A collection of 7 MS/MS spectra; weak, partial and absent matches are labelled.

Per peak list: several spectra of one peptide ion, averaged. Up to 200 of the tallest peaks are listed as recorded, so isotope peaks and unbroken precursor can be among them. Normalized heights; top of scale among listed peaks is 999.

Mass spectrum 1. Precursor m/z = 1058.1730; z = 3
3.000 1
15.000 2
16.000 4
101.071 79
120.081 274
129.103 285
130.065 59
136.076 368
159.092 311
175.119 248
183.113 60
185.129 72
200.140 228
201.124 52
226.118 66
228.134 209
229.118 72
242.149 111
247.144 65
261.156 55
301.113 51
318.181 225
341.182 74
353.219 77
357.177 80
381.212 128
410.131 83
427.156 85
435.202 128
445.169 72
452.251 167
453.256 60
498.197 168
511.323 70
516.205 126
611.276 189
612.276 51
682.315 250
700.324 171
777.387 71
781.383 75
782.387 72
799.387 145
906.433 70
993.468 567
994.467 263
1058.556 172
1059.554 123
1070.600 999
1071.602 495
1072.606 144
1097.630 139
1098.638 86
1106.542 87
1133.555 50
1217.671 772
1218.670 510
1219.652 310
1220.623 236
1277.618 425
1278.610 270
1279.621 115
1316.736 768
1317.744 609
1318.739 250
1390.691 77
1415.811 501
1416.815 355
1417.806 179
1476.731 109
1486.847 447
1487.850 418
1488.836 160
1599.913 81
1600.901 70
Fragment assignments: [(993.468, "y8"), (1277.618, "y11"), (136.076, "immonium Y"), (159.092, "immonium W"), (120.081, "immonium F"), (1278.610, "y11 isotope"), (994.467, "y8 isotope"), (175.119, "y1"), (435.202, "y3"), (1279.621, "y11 2nd isotope"), (1476.731, "y24-H2O++"), (1106.542, "y9"), (101.071, "immonium Q"), (1390.691, "y12"), (777.387, "y6"), (906.433, "y7")]
Peptide: SDKEQWGWNIVEFYLGNISEQTLMER - 0.90

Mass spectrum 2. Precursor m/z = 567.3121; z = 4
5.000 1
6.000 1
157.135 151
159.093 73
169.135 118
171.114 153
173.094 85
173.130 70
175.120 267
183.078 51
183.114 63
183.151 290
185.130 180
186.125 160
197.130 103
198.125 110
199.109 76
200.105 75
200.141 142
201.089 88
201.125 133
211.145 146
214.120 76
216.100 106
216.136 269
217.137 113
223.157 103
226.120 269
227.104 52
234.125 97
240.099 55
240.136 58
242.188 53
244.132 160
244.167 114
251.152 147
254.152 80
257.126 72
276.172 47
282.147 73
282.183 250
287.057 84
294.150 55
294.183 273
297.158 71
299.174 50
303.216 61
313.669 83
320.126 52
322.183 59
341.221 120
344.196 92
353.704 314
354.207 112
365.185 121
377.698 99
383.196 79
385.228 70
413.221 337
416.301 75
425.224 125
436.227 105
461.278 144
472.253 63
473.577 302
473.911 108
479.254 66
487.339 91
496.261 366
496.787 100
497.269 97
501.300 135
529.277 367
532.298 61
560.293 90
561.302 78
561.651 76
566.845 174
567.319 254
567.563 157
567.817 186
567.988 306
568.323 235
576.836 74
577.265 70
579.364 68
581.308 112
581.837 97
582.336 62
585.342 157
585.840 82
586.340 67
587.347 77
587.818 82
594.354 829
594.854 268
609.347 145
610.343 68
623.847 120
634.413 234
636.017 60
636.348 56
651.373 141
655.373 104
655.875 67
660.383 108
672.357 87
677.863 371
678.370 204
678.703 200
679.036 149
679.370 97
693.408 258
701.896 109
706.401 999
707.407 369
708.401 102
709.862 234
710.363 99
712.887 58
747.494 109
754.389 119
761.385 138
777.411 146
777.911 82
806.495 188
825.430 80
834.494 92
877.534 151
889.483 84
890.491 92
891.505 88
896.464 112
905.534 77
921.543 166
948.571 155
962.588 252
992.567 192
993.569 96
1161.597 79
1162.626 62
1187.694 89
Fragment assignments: [(706.401, "y6"), (707.407, "y6 isotope"), (496.261, "y4"), (413.221, "internal-PIAM"), (353.704, "y6++"), (294.183, "y2"), (216.136, "b2"), (567.319, "precursor++++"), (282.183, "internal-PIA"), (992.567, "y9"), (567.817, "precursor++++ 2nd isotope"), (567.563, "precursor++++ isotope"), (585.342, "b5"), (777.411, "y14++"), (609.347, "y5"), (425.224, "y3"), (354.207, "y6++ isotope"), (581.308, "b10++"), (198.125, "b2-H2O"), (655.373, "y12++"), (708.401, "y6 2nd isotope"), (496.787, "y9++"), (581.837, "y11++"), (497.269, "y4 isotope"), (993.569, "y9 isotope"), (344.196, "b3"), (834.494, "y7"), (560.293, "internal-PIAMF"), (672.357, "b12-H2O++"), (889.483, "y16-NH3++"), (777.911, "y14++ isotope"), (1161.597, "b10"), (905.534, "y8"), (199.109, "b2-NH3"), (385.228, "internal-KQQ"), (610.343, "y5 isotope"), (586.340, "b5 isotope"), (655.875, "y12++ isotope"), (479.254, "b8++"), (472.253, "b4"), (582.336, "y11++ isotope"), (712.887, "y13++"), (320.126, "internal-DFG"), (276.172, "y2-H2O")]
Peptide: SKQQLKEDFGISAKPIAMFK - 0.99

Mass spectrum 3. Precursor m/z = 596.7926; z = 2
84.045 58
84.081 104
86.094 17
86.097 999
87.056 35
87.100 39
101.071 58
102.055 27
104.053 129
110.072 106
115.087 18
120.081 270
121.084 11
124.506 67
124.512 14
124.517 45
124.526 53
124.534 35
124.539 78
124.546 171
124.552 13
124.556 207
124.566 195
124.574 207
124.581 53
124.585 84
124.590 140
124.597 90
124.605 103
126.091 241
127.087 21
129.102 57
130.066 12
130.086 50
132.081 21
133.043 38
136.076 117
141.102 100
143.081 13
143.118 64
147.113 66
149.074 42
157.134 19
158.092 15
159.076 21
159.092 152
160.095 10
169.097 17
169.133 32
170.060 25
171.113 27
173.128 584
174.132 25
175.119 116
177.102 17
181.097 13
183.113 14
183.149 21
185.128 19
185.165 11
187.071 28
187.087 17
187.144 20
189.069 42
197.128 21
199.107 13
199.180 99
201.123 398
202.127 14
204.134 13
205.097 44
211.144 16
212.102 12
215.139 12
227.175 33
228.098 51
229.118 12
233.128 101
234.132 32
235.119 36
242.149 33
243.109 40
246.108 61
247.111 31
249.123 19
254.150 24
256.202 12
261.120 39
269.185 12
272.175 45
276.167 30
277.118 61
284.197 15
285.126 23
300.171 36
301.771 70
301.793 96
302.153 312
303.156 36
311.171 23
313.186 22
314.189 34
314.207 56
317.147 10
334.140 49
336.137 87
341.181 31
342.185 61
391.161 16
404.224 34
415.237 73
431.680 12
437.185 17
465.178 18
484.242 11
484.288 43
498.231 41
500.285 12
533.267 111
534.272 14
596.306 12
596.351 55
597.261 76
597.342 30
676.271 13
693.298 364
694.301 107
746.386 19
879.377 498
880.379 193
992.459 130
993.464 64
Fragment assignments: [(86.097, "immonium L/I"), (173.128, "a2"), (879.377, "y6"), (201.123, "b2"), (693.298, "y5"), (880.379, "y6 isotope"), (159.092, "immonium W"), (992.459, "y7"), (175.119, "y1"), (533.267, "y4"), (694.301, "y5 isotope"), (993.464, "y7 isotope"), (101.071, "immonium Q"), (84.045, "immonium E-H2O"), (314.207, "b3"), (87.100, "immonium L/I isotope"), (133.043, "immonium C(cam)"), (404.224, "y3"), (276.167, "y2"), (102.055, "immonium E"), (174.132, "a2 isotope"), (158.092, "y1-NH3"), (534.272, "y4 isotope"), (183.113, "b2-H2O"), (202.127, "b2 isotope"), (676.271, "y5-NH3"), (500.285, "b4"), (431.680, "y6-NH3++"), (160.095, "immonium W isotope")]
Peptide: SLIWC[Carbamidomethyl]EQTR - 0.99

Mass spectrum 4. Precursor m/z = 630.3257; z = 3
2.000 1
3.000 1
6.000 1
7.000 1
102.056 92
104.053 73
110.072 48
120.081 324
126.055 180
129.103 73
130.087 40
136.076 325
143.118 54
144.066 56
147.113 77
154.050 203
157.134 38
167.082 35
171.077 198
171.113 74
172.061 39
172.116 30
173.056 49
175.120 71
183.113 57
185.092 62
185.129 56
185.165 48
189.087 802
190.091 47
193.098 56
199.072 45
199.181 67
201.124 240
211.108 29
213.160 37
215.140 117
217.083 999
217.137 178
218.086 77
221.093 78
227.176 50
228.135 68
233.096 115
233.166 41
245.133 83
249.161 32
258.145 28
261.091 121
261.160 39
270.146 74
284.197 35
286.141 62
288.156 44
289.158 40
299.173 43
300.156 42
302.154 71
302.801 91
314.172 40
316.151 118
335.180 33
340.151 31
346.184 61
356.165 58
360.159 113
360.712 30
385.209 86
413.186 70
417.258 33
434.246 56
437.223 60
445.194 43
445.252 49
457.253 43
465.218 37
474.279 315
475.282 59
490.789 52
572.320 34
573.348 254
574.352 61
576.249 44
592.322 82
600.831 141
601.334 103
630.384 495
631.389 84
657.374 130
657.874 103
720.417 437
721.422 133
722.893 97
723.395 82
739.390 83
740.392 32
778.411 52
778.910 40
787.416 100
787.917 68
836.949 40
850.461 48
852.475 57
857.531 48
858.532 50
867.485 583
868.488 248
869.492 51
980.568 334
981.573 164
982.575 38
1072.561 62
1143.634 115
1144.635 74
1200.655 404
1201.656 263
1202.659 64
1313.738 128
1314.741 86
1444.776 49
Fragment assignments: [(217.083, "b2"), (189.087, "a2"), (867.485, "y7"), (720.417, "y6"), (1200.655, "y10"), (980.568, "y8"), (136.076, "immonium Y"), (120.081, "immonium F"), (474.279, "y4"), (1201.656, "y10 isotope"), (573.348, "y5"), (868.488, "y7 isotope"), (217.137, "internal-ML-CO"), (981.573, "y8 isotope"), (600.831, "y10++"), (721.422, "y6 isotope"), (657.374, "y11++"), (1313.738, "y11"), (261.091, "internal-EM"), (316.151, "b3"), (1143.634, "y9"), (233.096, "internal-EM-CO"), (360.159, "internal-VEM"), (601.334, "y10++ isotope"), (657.874, "y11++ isotope"), (787.416, "y13++"), (722.893, "y12++"), (102.056, "immonium E"), (1314.741, "y11 isotope"), (245.133, "internal-ML"), (723.395, "y12++ isotope"), (592.322, "y10-NH3++"), (221.093, "internal-GY"), (147.113, "y1"), (218.086, "b2 isotope"), (1144.635, "y9 isotope"), (171.113, "internal-LG"), (129.103, "y1-H2O"), (104.053, "immonium M"), (302.154, "internal-MLG"), (787.917, "y13++ isotope"), (1202.659, "y10 2nd isotope"), (574.352, "y5 isotope"), (475.282, "y4 isotope"), (434.246, "y7++"), (193.098, "internal-GY-CO"), (143.118, "internal-LG-CO"), (778.411, "y13-H2O++"), (490.789, "y8++"), (869.492, "y7 2nd isotope"), (1444.776, "y12"), (850.461, "y7-NH3"), (190.091, "a2 isotope"), (199.072, "b2-H2O"), (288.156, "a3"), (445.194, "b4"), (457.253, "y4-NH3"), (233.166, "internal-LF-CO"), (836.949, "y14++"), (130.087, "y1-NH3"), (778.910, "y13-H2O++ isotope"), (261.160, "internal-LF"), (982.575, "y8 2nd isotope"), (465.218, "internal-MLGY"), (572.320, "y9++"), (417.258, "y3"), (360.712, "y6++")]
Peptide: SEVEMLGYLFFVGNRK - 0.99

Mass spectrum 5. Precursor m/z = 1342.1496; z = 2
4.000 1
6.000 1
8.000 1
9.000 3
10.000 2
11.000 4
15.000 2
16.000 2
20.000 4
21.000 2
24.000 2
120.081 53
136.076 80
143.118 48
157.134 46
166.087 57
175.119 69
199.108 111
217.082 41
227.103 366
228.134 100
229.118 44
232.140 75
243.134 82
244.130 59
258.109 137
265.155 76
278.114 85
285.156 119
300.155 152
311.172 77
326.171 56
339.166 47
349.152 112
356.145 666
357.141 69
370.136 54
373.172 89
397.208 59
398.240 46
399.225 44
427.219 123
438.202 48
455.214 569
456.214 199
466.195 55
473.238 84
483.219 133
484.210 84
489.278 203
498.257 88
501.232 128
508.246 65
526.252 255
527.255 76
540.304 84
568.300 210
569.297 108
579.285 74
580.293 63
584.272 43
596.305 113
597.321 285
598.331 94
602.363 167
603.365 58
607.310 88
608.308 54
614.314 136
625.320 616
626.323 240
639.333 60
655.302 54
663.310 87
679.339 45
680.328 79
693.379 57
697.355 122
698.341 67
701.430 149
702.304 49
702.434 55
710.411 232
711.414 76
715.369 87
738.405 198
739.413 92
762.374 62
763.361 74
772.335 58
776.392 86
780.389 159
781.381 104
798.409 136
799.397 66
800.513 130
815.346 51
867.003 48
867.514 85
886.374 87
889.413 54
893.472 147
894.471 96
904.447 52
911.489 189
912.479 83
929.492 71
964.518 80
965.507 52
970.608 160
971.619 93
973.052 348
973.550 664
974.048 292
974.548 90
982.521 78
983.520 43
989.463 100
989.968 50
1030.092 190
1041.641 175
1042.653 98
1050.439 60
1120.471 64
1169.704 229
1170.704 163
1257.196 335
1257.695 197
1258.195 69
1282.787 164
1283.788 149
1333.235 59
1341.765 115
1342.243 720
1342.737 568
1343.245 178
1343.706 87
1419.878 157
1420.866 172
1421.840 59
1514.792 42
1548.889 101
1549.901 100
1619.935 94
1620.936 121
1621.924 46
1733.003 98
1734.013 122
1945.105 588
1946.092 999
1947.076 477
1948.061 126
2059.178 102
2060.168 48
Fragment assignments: [(911.489, "b9-H2O"), (798.409, "b8-H2O"), (614.314, "b6"), (483.219, "b5-H2O"), (501.232, "b5"), (697.355, "b7-H2O"), (596.305, "b6-H2O"), (715.369, "b7"), (484.210, "b5-NH3"), (473.238, "a5"), (912.479, "b9-NH3"), (136.076, "immonium Y"), (982.521, "b10-H2O"), (265.155, "y2"), (929.492, "b9"), (698.341, "b7-NH3"), (166.087, "y1"), (370.136, "b4-H2O"), (120.081, "immonium F"), (983.520, "b10-H2O isotope"), (217.082, "b2")]
Peptide: SENGLLTTIAC[Carbamidomethyl]GPTGEVNYALEGAVF - 0.60

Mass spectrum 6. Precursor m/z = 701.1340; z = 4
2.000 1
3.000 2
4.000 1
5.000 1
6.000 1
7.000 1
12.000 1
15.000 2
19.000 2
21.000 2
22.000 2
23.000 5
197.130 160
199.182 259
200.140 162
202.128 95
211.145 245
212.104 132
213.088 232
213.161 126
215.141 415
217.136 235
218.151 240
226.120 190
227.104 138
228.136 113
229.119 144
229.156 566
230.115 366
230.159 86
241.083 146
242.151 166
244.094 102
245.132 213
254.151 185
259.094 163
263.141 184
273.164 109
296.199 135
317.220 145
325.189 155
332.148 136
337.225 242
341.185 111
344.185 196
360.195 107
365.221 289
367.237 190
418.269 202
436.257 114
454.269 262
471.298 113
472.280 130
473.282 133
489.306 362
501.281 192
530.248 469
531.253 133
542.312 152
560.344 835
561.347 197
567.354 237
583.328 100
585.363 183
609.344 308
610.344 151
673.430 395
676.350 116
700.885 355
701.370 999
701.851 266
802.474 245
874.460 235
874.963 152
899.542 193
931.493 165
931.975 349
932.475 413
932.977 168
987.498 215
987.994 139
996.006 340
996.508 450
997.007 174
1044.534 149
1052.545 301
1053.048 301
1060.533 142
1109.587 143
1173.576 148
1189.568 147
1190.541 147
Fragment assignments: [(560.344, "y6"), (996.508, "y18++ isotope"), (215.141, "internal-TL"), (932.475, "y17++ isotope"), (673.430, "y7"), (489.306, "y5"), (931.975, "y17++"), (996.006, "y18++"), (1053.048, "y19++ isotope"), (1052.545, "y19++"), (454.269, "b5-H2O"), (802.474, "y8"), (218.151, "y2"), (567.354, "b6-H2O"), (874.460, "y16++"), (987.498, "y18-NH3++"), (418.269, "y4"), (561.347, "y6 isotope"), (344.185, "internal-TLE"), (367.237, "b4-H2O"), (254.151, "b3-H2O"), (585.363, "b6"), (997.007, "y18++ 2nd isotope"), (932.977, "y17++ 2nd isotope"), (242.151, "internal-LQ"), (259.094, "internal-EE"), (200.140, "y2-H2O"), (197.130, "internal-TL-H2O"), (874.963, "y16++ isotope"), (241.083, "internal-EE-H2O"), (317.220, "y3"), (987.994, "y18-NH3++ isotope"), (472.280, "b5"), (471.298, "y5-H2O"), (244.094, "internal-QD")]
Peptide: SLAISLILQDTSRTLEEEEIAATVAK - 0.99

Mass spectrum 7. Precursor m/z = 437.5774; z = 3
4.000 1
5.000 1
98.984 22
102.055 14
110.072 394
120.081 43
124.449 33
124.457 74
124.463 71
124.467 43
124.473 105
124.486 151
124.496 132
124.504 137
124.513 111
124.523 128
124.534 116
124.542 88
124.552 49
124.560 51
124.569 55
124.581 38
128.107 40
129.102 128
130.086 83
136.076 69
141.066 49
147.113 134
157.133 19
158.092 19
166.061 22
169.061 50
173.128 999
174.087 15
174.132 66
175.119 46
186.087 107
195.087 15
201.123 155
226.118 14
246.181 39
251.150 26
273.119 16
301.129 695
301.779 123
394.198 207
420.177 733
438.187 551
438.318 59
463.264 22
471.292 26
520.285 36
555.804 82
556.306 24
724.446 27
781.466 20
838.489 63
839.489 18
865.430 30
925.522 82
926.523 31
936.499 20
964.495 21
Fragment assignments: [(173.128, "a2"), (201.123, "b2"), (147.113, "y1"), (129.102, "y1-H2O"), (130.086, "y1-NH3"), (925.522, "y9"), (555.804, "y11++"), (174.132, "a2 isotope"), (838.489, "y8"), (246.181, "y2"), (520.285, "y10++"), (926.523, "y9 isotope"), (724.446, "y6"), (471.292, "y4"), (556.306, "y11++ isotope"), (463.264, "y9++"), (781.466, "y7"), (839.489, "y8 isotope"), (273.119, "internal-ANS")]
Peptide: SLANSGGPRPQVK - 0.99

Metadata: Taxonomy: Escherichia coli. The technique used to fragment the peptides was HCD.